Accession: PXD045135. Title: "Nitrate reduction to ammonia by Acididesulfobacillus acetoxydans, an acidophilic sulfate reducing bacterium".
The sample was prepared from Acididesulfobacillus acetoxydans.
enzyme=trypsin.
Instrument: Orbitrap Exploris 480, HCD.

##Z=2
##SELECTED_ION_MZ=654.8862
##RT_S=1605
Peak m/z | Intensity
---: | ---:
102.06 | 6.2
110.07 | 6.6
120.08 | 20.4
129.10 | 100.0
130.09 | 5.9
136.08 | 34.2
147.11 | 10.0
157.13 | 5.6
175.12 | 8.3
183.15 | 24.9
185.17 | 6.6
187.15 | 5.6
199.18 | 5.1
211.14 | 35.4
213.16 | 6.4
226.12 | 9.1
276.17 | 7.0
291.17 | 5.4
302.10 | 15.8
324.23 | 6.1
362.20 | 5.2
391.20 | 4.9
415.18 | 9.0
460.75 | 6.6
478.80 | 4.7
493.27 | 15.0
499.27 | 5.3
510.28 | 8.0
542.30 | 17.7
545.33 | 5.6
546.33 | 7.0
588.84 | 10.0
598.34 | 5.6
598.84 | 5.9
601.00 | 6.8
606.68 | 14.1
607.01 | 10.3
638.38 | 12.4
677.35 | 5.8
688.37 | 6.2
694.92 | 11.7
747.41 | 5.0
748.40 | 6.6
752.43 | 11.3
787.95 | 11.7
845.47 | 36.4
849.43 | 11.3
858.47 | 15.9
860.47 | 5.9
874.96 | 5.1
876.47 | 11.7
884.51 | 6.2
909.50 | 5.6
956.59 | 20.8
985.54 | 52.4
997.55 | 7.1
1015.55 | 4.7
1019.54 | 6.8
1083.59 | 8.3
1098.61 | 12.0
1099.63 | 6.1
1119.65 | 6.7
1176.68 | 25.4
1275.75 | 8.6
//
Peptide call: LPLPDNIALTNK, 99%
Molecular formula: C59H101N15O18 | Calculated mass: 1307.7449 Da | Precursor mass error: +9.9 ppm | Bonds covered: 6 of 11 | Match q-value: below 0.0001 | Protein: D-tagatose-1,6-bisphosphate aldolase subunit GatY (DEACI_0378, A0A8S0WVP0) | Protein positions: 108-119 | Species: Acididesulfobacillus acetoxydans | Measured neutral mass: 1307.758 Da | Order not fixed by the main ion series: P4-I7, A8-L9, T10-N11
Labelled peaks: 129.10 -> y1-H2O | 130.09 -> y1-NH3 | 147.11 -> y1 | 183.15 -> a2 | 211.14 -> b2 | 324.23 -> b3 | 362.20 -> y3 | 493.27 -> y9++ | 546.33 -> y5 | 598.34 -> y11++ | 598.84 -> y11++ isotope | 985.54 -> y9 | 1098.61 -> y10
Probable co-eluting peptide: FKDADLVGYPLRVTVGSK, charge 3, m/z 655.70; its peaks: 276.17 -> b2 | 291.17 -> y3 | 391.20 -> b3 | 956.59 -> y9 | 1176.68 -> y11 | 1275.75 -> y12